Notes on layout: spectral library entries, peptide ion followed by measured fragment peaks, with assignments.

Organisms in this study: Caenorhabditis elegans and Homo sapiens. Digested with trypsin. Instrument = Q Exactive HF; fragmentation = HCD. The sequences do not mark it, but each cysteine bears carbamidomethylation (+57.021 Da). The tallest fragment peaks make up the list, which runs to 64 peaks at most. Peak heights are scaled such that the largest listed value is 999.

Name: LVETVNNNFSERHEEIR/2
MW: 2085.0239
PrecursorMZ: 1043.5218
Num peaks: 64
152.0562 67
158.0923 50 y1-NH3
175.1193 554 y1
185.1645 178 a2
201.1227 43 internal-TV
210.0467 72
213.0865 40 internal-ET-H2O
213.1595 206 b2
216.0987 37
231.0976 49 internal-ET
260.8649 67
260.9909 62
261.0221 59
271.1778 59 y2-NH3
288.2028 719 y2
312.0493 99
312.1558 44 internal-VET-H2O
330.1633 53 internal-VET
342.2030 93 b3
417.2472 209 y3
420.2239 41
425.2394 108 b4-H2O
443.2500 109 b4
490.7542 38
546.2879 77 y4
602.3589 64
683.3483 246 y5
707.8290 60
715.8388 73 y11²⁺
742.3031 42
764.3494 47 y12-NH3²⁺
822.4141 86
835.4006 37 b14²⁺
839.4478 109 y6
864.4056 54 y14-NH3²⁺
872.9222 274 y14²⁺
887.8649 38
898.4163 38
900.4266 51
937.4458 59 y15²⁺
937.9321 44
957.4867 75
1005.4858 54
1013.5015 164 b9-H2O
1021.5021 148
1025.9961 66
1026.4949 194
1034.5117 233 precursor-H2O²⁺
1035.0088 999 precursor-NH3²⁺
1038.5007 114 y8-NH3
1246.6320 57
1299.6031 72 y10-NH3
1413.6414 72 y11-NH3
1484.6707 62
1510.6661 47
1527.6781 136
1669.8102 75
1670.7714 67
1770.8358 61 a15
1798.8429 310 b15
1799.8141 202
1883.9082 47
1911.8965 83
1929.9113 74
Certainty: confident

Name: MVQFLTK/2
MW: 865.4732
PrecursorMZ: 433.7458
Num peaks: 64
70.0659 418
72.0815 477 imm. V
74.0609 130 imm. T
84.0451 220 imm. Q-NH3
84.0814 335 imm. K-NH3
86.0605 49
86.0971 999 imm. L/I
87.0560 72
88.0397 68
100.0760 85
101.0716 110 imm. Q
102.0555 177
104.0533 451 imm. M
110.0715 240
112.0873 43
115.0869 47
120.0811 232 imm. F
128.0818 54
129.0660 86
129.1027 339 y1-H2O
130.0868 225 y1-NH3
136.0759 269
143.0812 48
143.1176 63
147.1129 341 y1
155.0816 70
157.0968 63
157.1336 52
158.1013 252
159.1131 41
169.1341 43
173.0913 51
173.1284 48
175.1192 361
183.1132 44
185.1644 59
187.1080 43
187.1447 103 internal-LT-CO
191.1174 45
197.1287 77 internal-LT-H2O
201.1230 137
202.1070 50
203.1214 656 a2
211.1072 44
215.1395 130 internal-LT
228.1358 115 internal-VQ
229.1178 43
231.1153 111 b2
241.1182 45
244.1657 48
248.1626 135 y2
249.1600 52
251.1503 48
276.1343 63 internal-QF
341.1920 54
361.2428 93 y3
375.2023 70 internal-VQF
389.2190 45 internal-QFL
508.3169 103 y4
618.3615 49 y5-H2O
619.3450 93 y5-NH3
636.3690 84 y5
659.3921 43
735.4385 72 y6
Certainty: confident

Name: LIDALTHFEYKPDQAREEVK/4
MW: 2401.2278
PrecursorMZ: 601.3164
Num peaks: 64
175.1187 75
183.1131 187
185.1649 219
187.0717 167
187.1079 109
199.1807 999 a2
201.1235 789
211.1078 91
213.1599 136
215.1028 72
215.1385 80
227.1753 117 b2
229.1184 685
239.1141 142
246.1809 205 y2
258.1446 87
260.1960 132
277.1167 72
282.1809 80
285.1347 89
292.1654 130
300.1560 180 internal-IDA
310.1756 119
342.2028 76 b3
369.1781 89
401.2034 91 internal-DALT
430.2370 121 y7²⁺
446.2976 223
490.2541 90
536.2759 281 y9²⁺
538.2619 85
545.3644 99
592.6265 126 y14³⁺
592.9664 151 y14³⁺+i
597.2867 118
616.4014 217
626.3068 137 y15³⁺
681.8538 89 y11²⁺
685.3347 90
687.6860 72 y17³⁺
688.0124 133
720.3546 114
726.0276 272 y18³⁺
745.4461 293
746.8718 71
750.4027 69
763.7211 102 y19³⁺
814.3678 130
817.4147 84
819.9125 301 y13²⁺
826.3667 115
856.4735 119
859.4688 124 y7
874.4875 493
888.4451 257 y14²⁺
938.9639 167 y15²⁺
943.4473 82
965.9421 72
973.5543 380
974.5196 119
977.4254 79
988.5236 100
989.5261 103
1071.5460 507 y9
Certainty: confident

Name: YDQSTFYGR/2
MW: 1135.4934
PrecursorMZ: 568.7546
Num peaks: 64
84.0450 197 imm. Q-NH3
84.0815 404
86.0971 999
87.0558 82
88.0398 70 imm. D
101.0715 208 imm. Q
102.0555 185
110.0717 197
115.0867 72
120.0811 348 imm. F
127.0867 121
128.0707 69
129.1025 604
130.0866 340
136.0758 955 imm. Y
141.1026 115
143.0813 76
147.1129 625
155.0815 153
157.1333 67
159.0761 67
169.0972 207
169.1331 77
175.1193 252 y1
185.0923 65
185.1650 309
186.1238 73
189.0870 73
197.0920 65
199.1807 76
201.0873 179
201.1235 100
212.1035 179
213.0333 232
213.1594 71
217.0815 88
217.1347 111
226.1185 83
232.1401 69 y2
233.0920 80
240.1344 215
244.1294 68
245.1287 77
248.1591 68
251.1029 106 a2
261.1555 72
279.0975 73 b2
297.1925 233
310.1753 97
325.1887 106
358.2087 284
395.2055 105 y3
440.2132 73
462.2242 72
533.2689 68
542.2747 100 y4
550.3073 112
643.3178 80 y5
679.3221 76
730.3529 165 y6
841.3895 68 y7-NH3
858.4131 104 y7
923.4082 81
973.4318 71 y8
Certainty: confident